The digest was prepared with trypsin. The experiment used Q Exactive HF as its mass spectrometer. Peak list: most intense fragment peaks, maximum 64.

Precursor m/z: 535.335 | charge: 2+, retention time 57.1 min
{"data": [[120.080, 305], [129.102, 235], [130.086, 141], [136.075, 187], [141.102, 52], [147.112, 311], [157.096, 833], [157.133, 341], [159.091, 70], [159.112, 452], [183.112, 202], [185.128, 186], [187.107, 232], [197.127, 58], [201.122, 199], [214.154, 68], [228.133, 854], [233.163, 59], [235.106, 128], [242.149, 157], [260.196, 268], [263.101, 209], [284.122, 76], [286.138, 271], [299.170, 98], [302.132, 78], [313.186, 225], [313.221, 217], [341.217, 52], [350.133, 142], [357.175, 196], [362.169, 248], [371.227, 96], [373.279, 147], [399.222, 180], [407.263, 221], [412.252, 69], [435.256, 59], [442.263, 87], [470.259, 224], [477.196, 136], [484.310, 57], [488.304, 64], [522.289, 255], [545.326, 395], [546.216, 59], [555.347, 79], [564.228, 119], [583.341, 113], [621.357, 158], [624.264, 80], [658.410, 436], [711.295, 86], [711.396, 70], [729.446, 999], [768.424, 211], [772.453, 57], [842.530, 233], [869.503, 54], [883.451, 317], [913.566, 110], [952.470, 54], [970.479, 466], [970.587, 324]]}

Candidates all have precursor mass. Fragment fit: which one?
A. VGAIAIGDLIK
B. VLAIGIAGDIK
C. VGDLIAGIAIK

The answer is A. Matched b and y ions by option: 14 for A, 3 for B and 5 for C.

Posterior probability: 99%
Peaks accounted for: a2 (129.102), y1-NH3 (130.086), y1 (147.112), b2 (157.096), AI-CO internal (157.133), AI internal (185.128), b3 (228.133), GAI internal (242.149), y2 (260.196), IGD internal (286.138), GAIA internal (313.186), a4 (313.221), b4 (341.217), AIGD internal (357.175), y3 (373.279), IGDL internal (399.222), b5 (412.252), y4 (488.304), y5 (545.326), y6 (658.410), y7 (729.446), y8 (842.530), y9 (913.566), y10 (970.587)